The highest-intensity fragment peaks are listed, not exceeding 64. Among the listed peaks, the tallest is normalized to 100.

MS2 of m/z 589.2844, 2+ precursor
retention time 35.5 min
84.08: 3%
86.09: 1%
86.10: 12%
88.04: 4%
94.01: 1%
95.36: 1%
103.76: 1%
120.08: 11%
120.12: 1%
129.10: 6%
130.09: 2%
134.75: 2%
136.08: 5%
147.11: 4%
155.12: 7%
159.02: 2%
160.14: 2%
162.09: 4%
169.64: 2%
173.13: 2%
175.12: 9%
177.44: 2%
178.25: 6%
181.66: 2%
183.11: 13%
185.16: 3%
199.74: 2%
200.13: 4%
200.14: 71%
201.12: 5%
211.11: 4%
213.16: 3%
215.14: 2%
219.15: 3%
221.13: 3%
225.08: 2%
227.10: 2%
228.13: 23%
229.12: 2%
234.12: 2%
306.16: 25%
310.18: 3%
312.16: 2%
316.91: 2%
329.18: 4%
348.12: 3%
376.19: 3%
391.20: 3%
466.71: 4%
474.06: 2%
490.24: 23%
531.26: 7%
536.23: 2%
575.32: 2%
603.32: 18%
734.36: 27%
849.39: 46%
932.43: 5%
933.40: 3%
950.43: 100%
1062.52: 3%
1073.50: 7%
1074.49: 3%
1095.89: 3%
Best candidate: NLTDMINNSR
Estimated confidence: firm
Molecular formula: C46H80N16O18S | Precursor mass error: -1.3 ppm | Intensity explained: 67% | Bond coverage: 7 of 9 | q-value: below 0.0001 | Taxon: Prevotella intermedia
Peak identities:
- immonium L/I, 86.10
- immonium D, 88.04
- y1, 175.12
- a2, 200.14
- b2-NH3, 211.11
- internal-LT, 215.14
- b2, 228.13
- b3-NH3, 312.16
- b3, 329.18
- internal-TDM, 348.12
- y3, 376.19
- y8-H2O++, 466.71
- y4, 490.24
- y5, 603.32
- y6, 734.36
- y7, 849.39
- y8-H2O, 932.43
- y8-NH3, 933.40
- y8, 950.43

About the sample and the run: Sample organism: Prevotella intermedia ATCC 25611 = DSM 20706. Conditions of this sample: strain: ATCC 25611. enzyme=trypsin. Data acquired on Orbitrap Fusion Lumos.